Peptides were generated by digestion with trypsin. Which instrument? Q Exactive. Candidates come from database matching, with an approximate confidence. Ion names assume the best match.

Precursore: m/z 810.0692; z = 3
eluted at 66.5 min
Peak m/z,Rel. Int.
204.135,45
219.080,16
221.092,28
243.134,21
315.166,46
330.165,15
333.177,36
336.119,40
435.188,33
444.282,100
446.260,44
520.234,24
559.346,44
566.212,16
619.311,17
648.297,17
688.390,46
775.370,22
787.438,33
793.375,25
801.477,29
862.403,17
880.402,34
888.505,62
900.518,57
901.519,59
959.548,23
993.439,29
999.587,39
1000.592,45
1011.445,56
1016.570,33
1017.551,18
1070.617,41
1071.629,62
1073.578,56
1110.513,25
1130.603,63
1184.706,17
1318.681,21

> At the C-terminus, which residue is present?
K, lysine.

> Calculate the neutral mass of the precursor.
2427.186 Da, calculated as (m/z − 1.00728) × 3.

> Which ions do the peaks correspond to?
204.14,y2
333.18,y3
446.26,y4
559.35,y5
688.39,y6
801.48,y7
888.51,y8
959.55,y9
1016.57,y10
1073.58,y11
1130.60,y12
1318.68,y14
221.09,b2
566.21,b5
793.38,b7
880.40,b8
1011.45,b9
1110.51,b10
315.17,y3-H2O
775.37,b7-H2O
862.40,b8-H2O
993.44,b9-H2O
219.08,internal SM
243.13,internal LE
330.17,internal SLE

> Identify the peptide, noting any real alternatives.
YGTEDKVSMVSTGGGASLELLEGK, 99%

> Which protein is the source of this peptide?
Phosphoglycerate kinase (DPMN_103136, A0A9D4H9A4), residues 381 to 404.

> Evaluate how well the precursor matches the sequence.
The error is +0.8 ppm relative to the theoretical m/z of 810.0686.

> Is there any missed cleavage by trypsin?
1 (after K6).